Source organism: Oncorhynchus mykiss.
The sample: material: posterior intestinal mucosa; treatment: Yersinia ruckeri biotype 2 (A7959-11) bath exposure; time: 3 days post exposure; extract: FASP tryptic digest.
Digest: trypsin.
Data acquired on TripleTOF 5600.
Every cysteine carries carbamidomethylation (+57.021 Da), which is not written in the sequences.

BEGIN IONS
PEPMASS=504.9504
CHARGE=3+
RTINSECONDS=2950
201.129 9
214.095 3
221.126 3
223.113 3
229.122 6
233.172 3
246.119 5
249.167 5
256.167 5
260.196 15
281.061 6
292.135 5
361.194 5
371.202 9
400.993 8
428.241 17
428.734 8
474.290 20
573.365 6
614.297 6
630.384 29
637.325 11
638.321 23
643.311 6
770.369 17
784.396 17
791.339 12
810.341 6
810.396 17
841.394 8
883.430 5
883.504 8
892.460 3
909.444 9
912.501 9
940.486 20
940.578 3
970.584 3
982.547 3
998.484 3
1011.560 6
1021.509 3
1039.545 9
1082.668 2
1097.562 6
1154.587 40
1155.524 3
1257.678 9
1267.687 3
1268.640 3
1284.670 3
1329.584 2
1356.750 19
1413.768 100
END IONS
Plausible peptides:
1) VGVDRGEGLGVVDLK	almost certain, 99%
Modifications: none | Monoisotopic mass: 1511.8308 Da | Mass error: -0.9 ppm | Explained intensity: 48% | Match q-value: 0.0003
Labelled peaks: 256.167 -> b3, 260.196 -> y2, 371.202 -> internal VDR, 474.290 -> y4, 573.365 -> y5, 630.384 -> y6, 770.369 -> b8, 912.501 -> y9-NH3, 940.486 -> b10, 1011.560 -> a11, 1039.545 -> b11, 1257.678 -> y12, 1356.750 -> y13, 1413.768 -> y14